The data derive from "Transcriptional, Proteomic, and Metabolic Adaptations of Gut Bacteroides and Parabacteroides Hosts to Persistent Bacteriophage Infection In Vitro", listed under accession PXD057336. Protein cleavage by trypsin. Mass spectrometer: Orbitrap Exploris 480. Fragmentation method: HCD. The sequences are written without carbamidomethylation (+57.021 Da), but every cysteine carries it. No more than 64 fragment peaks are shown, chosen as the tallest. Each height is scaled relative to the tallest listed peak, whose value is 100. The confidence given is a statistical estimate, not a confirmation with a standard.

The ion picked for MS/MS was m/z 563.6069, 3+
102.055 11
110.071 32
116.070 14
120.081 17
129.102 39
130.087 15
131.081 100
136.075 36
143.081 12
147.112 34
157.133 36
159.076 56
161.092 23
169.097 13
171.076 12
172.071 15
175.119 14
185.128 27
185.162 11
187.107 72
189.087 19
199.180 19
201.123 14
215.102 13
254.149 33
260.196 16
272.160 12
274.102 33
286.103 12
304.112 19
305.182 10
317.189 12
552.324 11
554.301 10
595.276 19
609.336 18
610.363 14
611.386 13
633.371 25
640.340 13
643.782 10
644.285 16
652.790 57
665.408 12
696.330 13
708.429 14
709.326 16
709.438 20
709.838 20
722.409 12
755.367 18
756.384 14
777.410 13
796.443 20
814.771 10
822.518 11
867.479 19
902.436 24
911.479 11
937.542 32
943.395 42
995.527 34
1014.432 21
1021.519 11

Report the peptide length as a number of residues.
The peptide is 15 residues long.

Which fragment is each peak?
y1+ 175.12 | y5+ 640.34 | y6+ 755.37 | y7+ 902.44 | y10++ 595.28 | y11++ 652.79 | y12++ 709.33 | b2+ 159.08 | b3+ 272.16 | y11-H2O++ 643.78 | b3-H2O+ 254.15 | a2+ 131.08 | internal-DGT 274.10 | imm E 102.06 | imm F 120.08 | imm Y 136.08 | y11-H2O++ 13C 644.29

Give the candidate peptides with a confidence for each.
GTLIDGTEFDSSYKR (0.99)

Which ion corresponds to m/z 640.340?
m/z: 640.340 | Ion: y5+ | Description: the last 5 residues (SSYKR), charge 1+

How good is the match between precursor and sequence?
The computed m/z is 563.6091; the error is therefore -3.8 ppm.

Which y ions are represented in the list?
y1, y5, y6, y7, y10, y11 and y12.

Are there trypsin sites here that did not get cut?
1 in total, after K14.